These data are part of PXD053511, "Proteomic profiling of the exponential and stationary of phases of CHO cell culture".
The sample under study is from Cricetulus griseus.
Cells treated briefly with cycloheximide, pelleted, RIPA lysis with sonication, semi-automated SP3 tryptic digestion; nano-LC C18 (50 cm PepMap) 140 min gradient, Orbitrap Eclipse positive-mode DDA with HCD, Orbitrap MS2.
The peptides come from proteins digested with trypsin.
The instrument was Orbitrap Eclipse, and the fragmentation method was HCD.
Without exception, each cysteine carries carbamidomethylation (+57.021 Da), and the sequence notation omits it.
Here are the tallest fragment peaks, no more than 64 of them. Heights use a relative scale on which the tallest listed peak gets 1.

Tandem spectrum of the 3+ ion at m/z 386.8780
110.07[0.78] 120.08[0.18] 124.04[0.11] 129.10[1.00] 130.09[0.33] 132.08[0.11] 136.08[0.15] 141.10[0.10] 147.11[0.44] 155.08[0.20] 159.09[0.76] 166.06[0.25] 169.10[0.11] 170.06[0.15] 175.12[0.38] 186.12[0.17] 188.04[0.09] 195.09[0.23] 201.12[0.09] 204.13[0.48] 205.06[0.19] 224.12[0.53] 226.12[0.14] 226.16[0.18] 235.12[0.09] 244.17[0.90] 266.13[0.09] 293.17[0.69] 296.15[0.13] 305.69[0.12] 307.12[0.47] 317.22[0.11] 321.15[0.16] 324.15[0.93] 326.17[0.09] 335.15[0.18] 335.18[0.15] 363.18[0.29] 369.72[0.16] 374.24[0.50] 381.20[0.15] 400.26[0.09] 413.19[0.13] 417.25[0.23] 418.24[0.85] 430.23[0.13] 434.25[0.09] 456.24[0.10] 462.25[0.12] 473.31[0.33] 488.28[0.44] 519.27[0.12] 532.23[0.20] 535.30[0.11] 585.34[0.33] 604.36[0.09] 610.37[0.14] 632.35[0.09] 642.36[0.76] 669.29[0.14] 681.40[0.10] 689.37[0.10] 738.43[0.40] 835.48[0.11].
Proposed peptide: WHPGAHVGLGK
ID confidence: 0.99
Chemical formula: C54H79N17O12 | Share of listed intensity explained: 50% | Backbone bonds with an ion: 9 of 10 | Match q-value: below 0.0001 | Observed mass: 1157.612 Da
Marked peaks: 110.07: imm H; 129.10: y_1-18; 130.09: y_1-17; 147.11: y_1; 159.09: imm W; 186.12: y_2-18; 204.13: y_2; 226.12: internal PGA; 266.13: b_5-18^2+; 296.15: a_2; 305.69: y_6^2+; 317.22: y_3; 324.15: b_2; 363.18: internal HPGA; 369.72: y_8^2+; 374.24: y_4; 381.20: parent-17^3+; 418.24: y_9^2+; 462.25: internal PGAHV; 473.31: y_5; 519.27: internal PGAHVG; 610.37: y_6; 681.40: y_7; 738.43: y_8; 835.48: y_9